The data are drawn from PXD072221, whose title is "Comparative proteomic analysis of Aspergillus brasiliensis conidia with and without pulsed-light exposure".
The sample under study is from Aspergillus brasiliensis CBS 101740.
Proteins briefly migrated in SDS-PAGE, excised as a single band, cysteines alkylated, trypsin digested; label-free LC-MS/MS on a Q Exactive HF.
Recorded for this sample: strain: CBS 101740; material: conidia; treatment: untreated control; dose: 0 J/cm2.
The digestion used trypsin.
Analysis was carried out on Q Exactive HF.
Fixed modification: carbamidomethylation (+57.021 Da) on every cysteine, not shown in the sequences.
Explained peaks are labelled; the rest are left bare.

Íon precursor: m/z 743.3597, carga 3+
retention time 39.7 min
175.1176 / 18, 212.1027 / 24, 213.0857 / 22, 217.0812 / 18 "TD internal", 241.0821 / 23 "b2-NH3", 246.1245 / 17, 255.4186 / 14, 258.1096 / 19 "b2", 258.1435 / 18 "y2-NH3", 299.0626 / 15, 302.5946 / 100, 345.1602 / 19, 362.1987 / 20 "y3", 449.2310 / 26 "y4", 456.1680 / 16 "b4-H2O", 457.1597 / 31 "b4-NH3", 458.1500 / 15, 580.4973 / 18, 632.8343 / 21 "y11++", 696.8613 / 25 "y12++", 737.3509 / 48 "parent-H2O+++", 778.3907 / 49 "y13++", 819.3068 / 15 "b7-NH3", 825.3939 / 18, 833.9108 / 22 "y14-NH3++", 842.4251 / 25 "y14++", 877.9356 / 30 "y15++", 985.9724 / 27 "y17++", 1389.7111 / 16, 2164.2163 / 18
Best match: QETDAQYQFADRVNISSQK (90%)
PTMs: none | Elemental formula: C94H146N28O35 | Precursor error: +3.0 ppm | Explained intensity: 58% | Bonds covered: 8 of 18 | Taxon: Aspergillus brasiliensis | Stretches of unproven order: Q1-E2, T3-D4, F9-I15, S17-K19